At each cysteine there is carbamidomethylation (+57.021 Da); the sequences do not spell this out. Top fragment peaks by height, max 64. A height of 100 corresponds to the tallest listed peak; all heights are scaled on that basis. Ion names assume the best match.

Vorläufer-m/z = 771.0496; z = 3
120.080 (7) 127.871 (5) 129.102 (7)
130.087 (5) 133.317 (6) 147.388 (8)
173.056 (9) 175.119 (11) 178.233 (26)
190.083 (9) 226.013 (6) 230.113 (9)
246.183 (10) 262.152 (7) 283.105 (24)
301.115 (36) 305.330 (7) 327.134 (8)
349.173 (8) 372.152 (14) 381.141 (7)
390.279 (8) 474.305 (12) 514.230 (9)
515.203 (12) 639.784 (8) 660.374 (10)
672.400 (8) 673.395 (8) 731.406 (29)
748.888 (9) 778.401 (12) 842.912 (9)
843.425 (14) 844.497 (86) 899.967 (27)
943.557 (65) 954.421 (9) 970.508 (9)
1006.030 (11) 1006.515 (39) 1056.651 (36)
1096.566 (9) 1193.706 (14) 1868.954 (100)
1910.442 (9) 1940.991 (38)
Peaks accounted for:
b(2)	173.056
y(1)	175.119
y(2)	262.152
b(3)-H2O	283.105
b(3)	301.115
b(4)	372.152
y(4)	474.305
b(6)	514.230
y(6)	660.374
y(7)	731.406
y(14)++	778.401
y(15)++	842.912
y(8)	844.497
y(9)	943.557
y(18)++	970.508
y(19)++	1006.030
y(10)	1056.651
y(11)	1193.706
y(17)	1868.954
Matches:
* DGQAAAIESDCHLVLAADVLSR [0.99]
Modified residues: only the fixed ones | Formula: C96H159N29O35S | Calculated monoisotopic mass: 2310.1274 Da | Explained intensity: 61% | Species: Trichoplusia ni | Neutral mass: 2310.127 Da | Residues the ladder does not order: D1-G2, S9-C11, A17-D18, V19-L20

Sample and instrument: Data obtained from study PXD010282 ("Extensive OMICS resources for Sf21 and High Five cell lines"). The study's record names Spodoptera frugiperda and Trichoplusia ni. Sample details: strain: High Five; material: cells; extract: tryptic peptides, high pH reversed-phase prefractionated; method: MaxQuant Andromeda peak list, HCD FTMS. The digestion used trypsin. Fragments with a clear isotope pattern were recalculated as singly charged ions.